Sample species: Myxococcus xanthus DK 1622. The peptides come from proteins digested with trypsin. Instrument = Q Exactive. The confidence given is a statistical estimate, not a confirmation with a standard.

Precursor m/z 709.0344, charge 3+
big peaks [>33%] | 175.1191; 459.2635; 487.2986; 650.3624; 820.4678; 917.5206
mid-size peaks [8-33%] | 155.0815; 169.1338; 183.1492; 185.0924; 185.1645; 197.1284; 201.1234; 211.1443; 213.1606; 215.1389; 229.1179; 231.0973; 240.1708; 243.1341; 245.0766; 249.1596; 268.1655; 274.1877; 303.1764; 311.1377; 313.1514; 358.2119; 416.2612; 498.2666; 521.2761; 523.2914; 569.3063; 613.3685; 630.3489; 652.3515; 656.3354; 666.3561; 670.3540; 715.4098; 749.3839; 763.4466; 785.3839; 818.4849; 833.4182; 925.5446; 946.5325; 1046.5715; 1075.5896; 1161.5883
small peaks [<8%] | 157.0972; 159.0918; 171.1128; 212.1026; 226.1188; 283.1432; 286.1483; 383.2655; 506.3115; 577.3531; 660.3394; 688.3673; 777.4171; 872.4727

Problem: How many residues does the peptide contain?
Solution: The peptide has 19 residues.

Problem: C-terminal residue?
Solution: R, that is, arginine.

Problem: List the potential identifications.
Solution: AGTTPLFYLDEPGLYALQR
Conf.: confident

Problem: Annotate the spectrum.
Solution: PG internal (155.08); GL internal (171.11); y1 (175.12); PL-CO internal (183.15); LD-CO internal (201.12); PL internal (211.14); b3-H2O (212.10); LD internal (229.12); DE internal (245.08); PGL internal (268.17); FY-CO internal (283.14); y2-NH3 (286.15); y2 (303.18); FY internal (311.14); b4-H2O (313.15); PLF internal (358.21); y3 (416.26); y8++ (459.26); y4 (487.30); PLFY internal (521.28); b6-H2O (523.29); y5 (650.36); b7-H2O (670.35); b7 (688.37); PLFYLD internal (749.38); y6 (763.45); y7 (820.47); b8-H2O (833.42); y8 (917.52); y9 (1046.57); y10 (1161.59)

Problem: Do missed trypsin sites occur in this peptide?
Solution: Zero.

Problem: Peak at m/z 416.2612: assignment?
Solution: The signal at m/z 416.2612 is annotated y3: the last 3 residues (LQR), charge 1+.